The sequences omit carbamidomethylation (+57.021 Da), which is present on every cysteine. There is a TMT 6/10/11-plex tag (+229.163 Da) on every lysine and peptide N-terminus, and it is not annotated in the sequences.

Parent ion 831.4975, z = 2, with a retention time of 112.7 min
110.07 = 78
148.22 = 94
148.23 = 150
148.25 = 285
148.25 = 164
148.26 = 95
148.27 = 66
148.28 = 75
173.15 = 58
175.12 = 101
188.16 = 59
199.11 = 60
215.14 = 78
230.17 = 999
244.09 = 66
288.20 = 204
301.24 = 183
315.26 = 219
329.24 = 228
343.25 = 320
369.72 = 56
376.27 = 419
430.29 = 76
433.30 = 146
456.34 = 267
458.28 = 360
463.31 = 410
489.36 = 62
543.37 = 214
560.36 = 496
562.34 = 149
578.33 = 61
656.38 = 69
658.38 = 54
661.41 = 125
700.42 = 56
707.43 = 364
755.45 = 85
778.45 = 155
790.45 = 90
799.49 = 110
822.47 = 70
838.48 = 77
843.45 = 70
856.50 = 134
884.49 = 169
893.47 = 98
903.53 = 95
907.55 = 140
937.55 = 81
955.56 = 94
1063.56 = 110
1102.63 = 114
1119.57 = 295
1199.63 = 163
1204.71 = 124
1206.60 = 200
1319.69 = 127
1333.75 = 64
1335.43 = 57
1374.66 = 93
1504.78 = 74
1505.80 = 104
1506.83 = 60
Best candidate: VEPTVTVFPSK (99%)
Modified residues: only the fixed ones
Calculated mass: 1660.9806 Da
Matched intensity: 46%
Cleavages seen: 9 of 10
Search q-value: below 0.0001
Measured neutral mass: 1660.980 Da
Stretches of unproven order: P3-T4
Annotation: [(230.17, "intact tag"), (301.24, "a1"), (329.24, "b1"), (376.27, "y1"), (430.29, "a2"), (458.28, "b2"), (463.31, "y2"), (560.36, "y3"), (656.38, "b4"), (658.38, "y10-H2O 2+"), (707.43, "y4"), (755.45, "b5"), (838.48, "b6-H2O"), (856.50, "b6"), (907.55, "y6"), (937.55, "b7-H2O"), (955.56, "b7"), (1102.63, "b8"), (1204.71, "y9"), (1333.75, "y10")]

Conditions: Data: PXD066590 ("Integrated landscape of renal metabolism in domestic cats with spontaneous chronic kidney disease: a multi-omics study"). Biological source: Felis catus. Experimental condition: material: kidney cortex. Digestion was done with trypsin. Run on Orbitrap Fusion Lumos.